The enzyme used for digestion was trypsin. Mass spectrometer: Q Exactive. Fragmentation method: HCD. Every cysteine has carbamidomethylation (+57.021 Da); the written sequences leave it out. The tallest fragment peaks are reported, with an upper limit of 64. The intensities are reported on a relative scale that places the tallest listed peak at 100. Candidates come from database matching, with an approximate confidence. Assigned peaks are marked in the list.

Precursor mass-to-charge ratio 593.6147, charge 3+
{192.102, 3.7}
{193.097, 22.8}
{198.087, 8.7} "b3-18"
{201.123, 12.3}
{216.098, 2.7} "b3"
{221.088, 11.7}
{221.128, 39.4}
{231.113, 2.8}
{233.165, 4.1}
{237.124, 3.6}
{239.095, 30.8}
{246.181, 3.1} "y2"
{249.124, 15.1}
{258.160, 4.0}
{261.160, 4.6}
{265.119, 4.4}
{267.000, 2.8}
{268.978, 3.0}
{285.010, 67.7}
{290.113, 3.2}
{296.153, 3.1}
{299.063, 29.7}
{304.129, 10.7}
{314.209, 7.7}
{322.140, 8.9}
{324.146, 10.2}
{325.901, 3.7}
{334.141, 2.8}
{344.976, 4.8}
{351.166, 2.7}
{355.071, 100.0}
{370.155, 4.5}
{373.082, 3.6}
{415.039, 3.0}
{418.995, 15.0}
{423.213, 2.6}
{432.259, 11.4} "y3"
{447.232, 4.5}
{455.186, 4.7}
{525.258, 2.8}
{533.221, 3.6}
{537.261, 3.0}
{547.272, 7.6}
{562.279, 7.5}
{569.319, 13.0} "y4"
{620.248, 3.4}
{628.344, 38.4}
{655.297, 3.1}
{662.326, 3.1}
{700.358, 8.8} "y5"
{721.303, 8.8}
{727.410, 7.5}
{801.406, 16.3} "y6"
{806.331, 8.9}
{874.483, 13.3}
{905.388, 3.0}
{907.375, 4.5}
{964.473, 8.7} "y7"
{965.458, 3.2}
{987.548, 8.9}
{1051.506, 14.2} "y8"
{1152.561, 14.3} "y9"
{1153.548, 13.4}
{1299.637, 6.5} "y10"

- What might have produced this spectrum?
  - ASGYTFTSYTMHWVK - firm, 99%

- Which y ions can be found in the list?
  y2, y3, y4, y5, y6, y7, y8, y9 and y10.

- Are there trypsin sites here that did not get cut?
  Missed sites: 0.